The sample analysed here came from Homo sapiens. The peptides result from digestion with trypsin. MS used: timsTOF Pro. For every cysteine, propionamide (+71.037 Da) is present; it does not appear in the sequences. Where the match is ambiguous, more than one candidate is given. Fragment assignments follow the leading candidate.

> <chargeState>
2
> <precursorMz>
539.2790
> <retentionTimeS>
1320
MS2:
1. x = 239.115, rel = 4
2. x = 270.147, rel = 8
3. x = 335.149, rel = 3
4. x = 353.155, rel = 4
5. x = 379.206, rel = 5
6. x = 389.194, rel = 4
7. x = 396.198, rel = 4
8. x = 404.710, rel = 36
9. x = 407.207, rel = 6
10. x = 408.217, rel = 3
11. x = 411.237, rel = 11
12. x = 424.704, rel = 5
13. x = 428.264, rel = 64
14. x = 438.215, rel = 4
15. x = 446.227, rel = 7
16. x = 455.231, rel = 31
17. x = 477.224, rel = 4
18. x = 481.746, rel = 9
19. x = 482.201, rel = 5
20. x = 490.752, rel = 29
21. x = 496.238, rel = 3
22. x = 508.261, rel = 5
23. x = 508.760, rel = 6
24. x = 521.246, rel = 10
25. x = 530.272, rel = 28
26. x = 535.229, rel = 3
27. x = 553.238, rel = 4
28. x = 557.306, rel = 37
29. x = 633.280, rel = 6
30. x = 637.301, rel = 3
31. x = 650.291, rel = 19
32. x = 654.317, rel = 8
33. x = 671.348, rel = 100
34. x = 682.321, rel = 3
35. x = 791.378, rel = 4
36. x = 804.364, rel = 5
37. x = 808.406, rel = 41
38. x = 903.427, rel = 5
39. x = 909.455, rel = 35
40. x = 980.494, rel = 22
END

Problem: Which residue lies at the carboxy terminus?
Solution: That is arginine (R).

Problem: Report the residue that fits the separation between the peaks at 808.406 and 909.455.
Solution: The spacing of 101.049 matches threonine (T), whose residue mass is 101.048.

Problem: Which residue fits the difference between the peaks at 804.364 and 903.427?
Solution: Observed 99.063, residue mass 99.068, matched to valine (V).

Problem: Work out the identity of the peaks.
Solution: 671.348 y_6; 428.264 y_4; 808.406 y_7; 557.306 y_5; 404.710 y_7^2+; 909.455 y_8; 455.231 y_8^2+; 490.752 y_9^2+; 530.272 precursor-H2O^2+; 980.494 y_9; 650.291 b_6; 411.237 y_4-NH3; 521.246 b_5; 481.746 y_9-H2O^2+; 654.317 y_6-NH3; 270.147 b_3; 446.227 y_8-H2O^2+; 407.207 b_4; 482.201 internal THNE; 804.364 b_8; 903.427 b_9; 791.378 y_7-NH3; 239.115 internal TH; 389.194 b_4-H2O; 353.155 internal THN; 396.198 y_7-NH3^2+; 335.149 internal THN-H2O

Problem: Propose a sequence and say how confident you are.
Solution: PATHNEPGVR (confidence 99%)

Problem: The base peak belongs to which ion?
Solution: The ion y_6 accounts for m/z 671.348: the last 6 residues (NEPGVR), charge 1+.

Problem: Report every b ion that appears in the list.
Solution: b3, b4, b5, b6, b8 and b9.

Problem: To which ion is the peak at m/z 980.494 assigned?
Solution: That's y_9 at m/z 980.494, in other words the last 9 residues (ATHNEPGVR), charge 1+.

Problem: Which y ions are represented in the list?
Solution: y4, y5, y6, y7, y8 and y9.